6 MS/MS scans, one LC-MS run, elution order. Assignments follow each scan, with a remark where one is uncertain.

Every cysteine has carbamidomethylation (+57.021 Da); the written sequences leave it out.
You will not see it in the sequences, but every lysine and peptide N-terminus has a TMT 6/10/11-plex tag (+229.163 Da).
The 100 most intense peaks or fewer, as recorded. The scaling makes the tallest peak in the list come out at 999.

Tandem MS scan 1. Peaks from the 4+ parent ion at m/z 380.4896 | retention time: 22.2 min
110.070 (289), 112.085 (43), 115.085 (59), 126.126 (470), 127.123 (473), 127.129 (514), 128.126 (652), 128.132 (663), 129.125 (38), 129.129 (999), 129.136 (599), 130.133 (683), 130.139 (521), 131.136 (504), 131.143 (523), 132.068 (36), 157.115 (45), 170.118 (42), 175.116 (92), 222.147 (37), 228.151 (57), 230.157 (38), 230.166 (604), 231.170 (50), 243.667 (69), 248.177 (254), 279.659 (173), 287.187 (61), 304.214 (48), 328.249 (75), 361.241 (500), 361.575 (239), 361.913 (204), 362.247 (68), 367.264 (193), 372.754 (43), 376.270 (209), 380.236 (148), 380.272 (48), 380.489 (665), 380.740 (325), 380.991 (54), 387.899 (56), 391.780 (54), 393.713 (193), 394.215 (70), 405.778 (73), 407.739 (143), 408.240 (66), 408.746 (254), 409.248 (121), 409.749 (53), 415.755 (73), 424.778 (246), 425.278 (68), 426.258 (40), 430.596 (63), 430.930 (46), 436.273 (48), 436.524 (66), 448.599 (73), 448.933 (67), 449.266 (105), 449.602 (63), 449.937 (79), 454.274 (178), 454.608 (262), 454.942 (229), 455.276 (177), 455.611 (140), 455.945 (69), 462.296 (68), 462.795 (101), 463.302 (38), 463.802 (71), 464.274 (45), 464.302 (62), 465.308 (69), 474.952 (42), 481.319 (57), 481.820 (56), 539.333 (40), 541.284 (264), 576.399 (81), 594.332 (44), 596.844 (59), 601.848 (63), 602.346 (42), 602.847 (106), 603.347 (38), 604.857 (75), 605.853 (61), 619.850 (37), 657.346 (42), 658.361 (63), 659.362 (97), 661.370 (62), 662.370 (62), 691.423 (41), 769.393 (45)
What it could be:
  GRDLDKK, probability 0.95
Molecular formula: C58[13C]12H122N15[15N]3O18 | Precursor mass error: -13.5 ppm | Explained intensity: 61% | From protein: Microtubule-associated protein 1A (Map1a, Q9QYR6) | Protein positions: 1397-1403 | Taxon: Mus musculus
Assignments:
  112.085 imm. R-NH3
  126.126 tag reporter
  127.123 tag reporter
  127.129 tag reporter
  128.126 tag reporter
  128.132 tag reporter
  129.125 tag reporter
  129.129 tag reporter
  129.136 tag reporter
  130.133 tag reporter
  130.139 tag reporter
  131.136 tag reporter
  131.143 tag reporter
  222.147 b2++
  230.166 intact tag
  231.170 intact tag iso1
  279.659 b3++
  287.187 b1+
  367.264 y2++
  376.270 y1+
  380.489 prec++++
  380.740 prec++++ iso1
  380.991 prec++++ iso2
  393.713 b5++
  394.215 b5++ iso1
  424.778 y3++
  425.278 y3++ iso1
  426.258 b2-NH3+
  481.319 y4++
  481.820 y4++ iso1
  541.284 b3-NH3+
  769.393 b5-NH3+

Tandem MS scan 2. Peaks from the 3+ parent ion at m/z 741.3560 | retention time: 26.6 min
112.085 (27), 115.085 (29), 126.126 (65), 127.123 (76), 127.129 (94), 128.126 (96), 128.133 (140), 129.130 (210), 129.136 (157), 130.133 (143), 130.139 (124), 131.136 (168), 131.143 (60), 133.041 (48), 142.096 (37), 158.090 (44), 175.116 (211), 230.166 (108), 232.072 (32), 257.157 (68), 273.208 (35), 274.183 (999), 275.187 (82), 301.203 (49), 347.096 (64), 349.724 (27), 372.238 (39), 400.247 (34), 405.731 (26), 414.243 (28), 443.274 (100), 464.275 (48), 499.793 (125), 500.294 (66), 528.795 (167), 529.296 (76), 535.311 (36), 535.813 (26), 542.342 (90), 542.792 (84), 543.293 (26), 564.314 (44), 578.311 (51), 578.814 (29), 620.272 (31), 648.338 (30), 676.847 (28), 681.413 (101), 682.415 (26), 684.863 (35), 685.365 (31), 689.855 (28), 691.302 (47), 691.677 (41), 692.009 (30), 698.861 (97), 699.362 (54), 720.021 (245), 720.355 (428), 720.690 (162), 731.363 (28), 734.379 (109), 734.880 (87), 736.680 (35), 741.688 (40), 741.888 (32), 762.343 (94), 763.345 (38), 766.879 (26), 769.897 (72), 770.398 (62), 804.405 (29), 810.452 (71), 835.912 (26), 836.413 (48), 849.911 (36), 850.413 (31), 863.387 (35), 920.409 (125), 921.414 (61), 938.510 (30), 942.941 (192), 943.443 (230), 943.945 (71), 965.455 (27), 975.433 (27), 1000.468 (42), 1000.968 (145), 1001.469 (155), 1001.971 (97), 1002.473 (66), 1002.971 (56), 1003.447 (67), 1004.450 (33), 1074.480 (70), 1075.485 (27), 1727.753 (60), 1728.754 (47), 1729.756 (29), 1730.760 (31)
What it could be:
  AAAVREQEAM[Oxidation]GTAACADVR, probability 0.99
Molecular formula: C86[13C]4H153N28[15N]O32S2 | Precursor mass error: -14.4 ppm | Explained intensity: 64% | From protein: Vacuolar protein sorting-associated protein 52 homolog (Vps52, Q8C754) | Protein positions: 206-224 | Taxon: Mus musculus
Assignments:
  112.085 imm. R-NH3
  126.126 tag reporter
  127.123 tag reporter
  127.129 tag reporter
  128.126 tag reporter
  128.133 tag reporter
  129.130 tag reporter
  129.136 tag reporter
  130.133 tag reporter
  130.139 tag reporter
  131.136 tag reporter
  131.143 tag reporter
  133.041 imm. C(cam)
  158.090 y1-NH3+
  175.116 y1+
  230.166 intact tag
  232.072 internal AC
  257.157 y2-NH3+
  273.208 a1+
  274.183 y2+
  275.187 y2+ iso1
  301.203 b1+
  347.096 internal CAD
  349.724 b5++
  372.238 b2+
  405.731 b6-NH3++
  414.243 b6++
  443.274 b3+
  542.342 b4+
  542.792 b8++
  543.293 b8++ iso1
  578.311 b9++
  578.814 b9++ iso1
  620.272 y5+
  681.413 b5-NH3+
  682.415 b5-NH3+ iso1
  691.302 y6+
  720.021 prec-CH4SO+++
  720.355 prec-CH4SO+++ iso1
  720.690 prec-CH4SO+++ iso2
  762.343 y7+
  763.345 y7+ iso1
  810.452 b6-NH3+
  863.387 y8+
  920.409 y9+
  921.414 y9+ iso1
  938.510 b7-NH3+
  1003.447 y10-CH4SO+
  1004.450 y10-CH4SO+ iso1
  1074.480 y11-CH4SO+
  1075.485 y11-CH4SO+ iso1

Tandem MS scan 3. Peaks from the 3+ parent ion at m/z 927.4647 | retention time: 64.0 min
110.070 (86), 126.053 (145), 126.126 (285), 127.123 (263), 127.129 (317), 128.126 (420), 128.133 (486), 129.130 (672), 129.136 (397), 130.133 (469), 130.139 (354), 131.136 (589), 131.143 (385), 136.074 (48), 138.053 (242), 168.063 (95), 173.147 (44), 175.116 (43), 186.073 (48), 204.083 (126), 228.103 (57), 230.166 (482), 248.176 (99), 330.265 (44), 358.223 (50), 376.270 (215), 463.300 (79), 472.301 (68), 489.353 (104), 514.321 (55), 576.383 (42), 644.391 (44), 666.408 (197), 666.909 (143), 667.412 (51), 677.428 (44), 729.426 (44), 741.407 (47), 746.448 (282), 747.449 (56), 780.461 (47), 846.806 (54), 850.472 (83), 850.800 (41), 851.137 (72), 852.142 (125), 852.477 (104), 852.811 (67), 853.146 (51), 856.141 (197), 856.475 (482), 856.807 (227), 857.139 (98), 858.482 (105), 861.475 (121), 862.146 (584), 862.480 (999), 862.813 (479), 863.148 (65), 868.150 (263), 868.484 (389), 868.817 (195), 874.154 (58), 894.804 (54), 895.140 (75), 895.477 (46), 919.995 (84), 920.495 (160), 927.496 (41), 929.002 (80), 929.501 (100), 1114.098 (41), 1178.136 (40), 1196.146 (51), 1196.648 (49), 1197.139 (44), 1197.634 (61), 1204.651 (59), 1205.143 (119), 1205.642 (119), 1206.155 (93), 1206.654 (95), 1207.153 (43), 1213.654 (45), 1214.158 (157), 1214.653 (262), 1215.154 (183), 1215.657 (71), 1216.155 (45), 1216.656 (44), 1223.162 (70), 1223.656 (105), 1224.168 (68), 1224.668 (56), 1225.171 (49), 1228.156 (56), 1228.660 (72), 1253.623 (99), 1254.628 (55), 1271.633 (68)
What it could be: unknown

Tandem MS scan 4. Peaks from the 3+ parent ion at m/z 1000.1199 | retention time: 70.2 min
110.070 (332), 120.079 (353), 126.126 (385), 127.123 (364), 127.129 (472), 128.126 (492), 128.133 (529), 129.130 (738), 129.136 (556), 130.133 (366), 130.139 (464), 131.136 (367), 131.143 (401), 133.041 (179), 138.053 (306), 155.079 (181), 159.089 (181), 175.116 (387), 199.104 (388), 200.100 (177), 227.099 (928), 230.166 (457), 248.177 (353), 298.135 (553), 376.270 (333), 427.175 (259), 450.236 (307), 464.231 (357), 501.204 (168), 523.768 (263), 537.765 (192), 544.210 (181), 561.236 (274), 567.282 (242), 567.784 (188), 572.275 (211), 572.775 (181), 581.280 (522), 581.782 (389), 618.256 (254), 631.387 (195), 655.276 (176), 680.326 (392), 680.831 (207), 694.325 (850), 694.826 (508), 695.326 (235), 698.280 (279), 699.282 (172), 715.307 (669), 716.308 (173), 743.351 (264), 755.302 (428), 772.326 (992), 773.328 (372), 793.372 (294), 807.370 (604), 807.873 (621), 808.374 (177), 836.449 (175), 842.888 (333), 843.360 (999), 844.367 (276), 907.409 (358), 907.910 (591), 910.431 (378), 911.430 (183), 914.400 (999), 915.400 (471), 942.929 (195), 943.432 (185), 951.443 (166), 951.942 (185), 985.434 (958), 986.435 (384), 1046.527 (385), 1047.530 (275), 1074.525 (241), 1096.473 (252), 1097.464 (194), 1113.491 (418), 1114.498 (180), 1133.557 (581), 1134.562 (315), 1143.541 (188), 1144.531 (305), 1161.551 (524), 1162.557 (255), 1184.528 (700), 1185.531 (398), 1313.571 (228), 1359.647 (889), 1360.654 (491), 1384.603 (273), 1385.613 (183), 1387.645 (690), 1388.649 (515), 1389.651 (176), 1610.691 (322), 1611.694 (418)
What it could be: unidentified

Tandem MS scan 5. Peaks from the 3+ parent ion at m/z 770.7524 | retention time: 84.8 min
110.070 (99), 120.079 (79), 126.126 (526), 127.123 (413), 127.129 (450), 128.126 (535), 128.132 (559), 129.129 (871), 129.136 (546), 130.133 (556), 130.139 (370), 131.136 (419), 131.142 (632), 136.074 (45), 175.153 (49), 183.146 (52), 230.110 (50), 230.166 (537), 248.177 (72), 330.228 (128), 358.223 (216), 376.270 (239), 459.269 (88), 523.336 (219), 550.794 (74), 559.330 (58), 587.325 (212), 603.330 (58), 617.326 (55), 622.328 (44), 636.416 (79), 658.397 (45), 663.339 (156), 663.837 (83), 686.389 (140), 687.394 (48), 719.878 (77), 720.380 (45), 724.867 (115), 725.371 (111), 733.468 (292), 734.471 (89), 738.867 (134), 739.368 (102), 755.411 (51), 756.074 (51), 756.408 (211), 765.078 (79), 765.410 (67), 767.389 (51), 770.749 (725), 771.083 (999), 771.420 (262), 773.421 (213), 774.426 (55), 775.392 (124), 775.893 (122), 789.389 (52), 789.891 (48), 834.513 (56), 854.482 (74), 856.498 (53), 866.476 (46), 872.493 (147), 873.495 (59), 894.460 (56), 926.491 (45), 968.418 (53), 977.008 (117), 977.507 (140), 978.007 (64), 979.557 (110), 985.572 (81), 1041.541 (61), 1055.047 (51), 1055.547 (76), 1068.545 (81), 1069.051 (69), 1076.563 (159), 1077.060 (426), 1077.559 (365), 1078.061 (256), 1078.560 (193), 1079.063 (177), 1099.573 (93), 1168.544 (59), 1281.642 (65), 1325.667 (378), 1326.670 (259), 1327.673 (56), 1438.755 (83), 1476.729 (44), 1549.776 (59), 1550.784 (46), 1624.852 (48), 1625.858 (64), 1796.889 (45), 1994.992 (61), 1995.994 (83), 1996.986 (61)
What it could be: unidentified

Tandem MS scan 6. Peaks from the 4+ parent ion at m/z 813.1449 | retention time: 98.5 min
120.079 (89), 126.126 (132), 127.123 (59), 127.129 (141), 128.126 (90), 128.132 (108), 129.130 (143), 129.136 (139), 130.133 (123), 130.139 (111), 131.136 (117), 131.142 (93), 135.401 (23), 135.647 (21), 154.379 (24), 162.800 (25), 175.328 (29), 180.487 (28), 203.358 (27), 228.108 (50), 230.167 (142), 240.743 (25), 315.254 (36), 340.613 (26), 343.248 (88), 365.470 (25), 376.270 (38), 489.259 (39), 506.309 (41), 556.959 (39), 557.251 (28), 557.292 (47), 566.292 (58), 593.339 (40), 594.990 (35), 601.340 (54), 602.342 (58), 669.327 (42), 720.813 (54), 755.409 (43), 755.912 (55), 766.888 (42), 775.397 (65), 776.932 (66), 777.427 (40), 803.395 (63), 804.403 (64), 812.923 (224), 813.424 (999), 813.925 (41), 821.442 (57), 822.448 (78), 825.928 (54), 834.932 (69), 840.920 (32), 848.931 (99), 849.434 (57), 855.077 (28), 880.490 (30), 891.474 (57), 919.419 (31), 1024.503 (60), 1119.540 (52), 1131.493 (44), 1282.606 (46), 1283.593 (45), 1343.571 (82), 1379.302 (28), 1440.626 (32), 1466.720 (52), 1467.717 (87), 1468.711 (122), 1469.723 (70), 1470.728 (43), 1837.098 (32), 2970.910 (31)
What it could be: no confident match

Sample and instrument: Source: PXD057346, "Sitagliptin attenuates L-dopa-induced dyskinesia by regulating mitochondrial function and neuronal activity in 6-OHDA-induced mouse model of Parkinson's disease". The analysed material came from Mus musculus. Recorded for this sample: run type: fraction series; material: striatum; mixed conditions: vehicle + L-dopa and sitagliptin + L-dopa; fraction: fraction 01. The digesting enzyme was trypsin. Spectra were recorded on Orbitrap Exploris 240 using HCD fragmentation.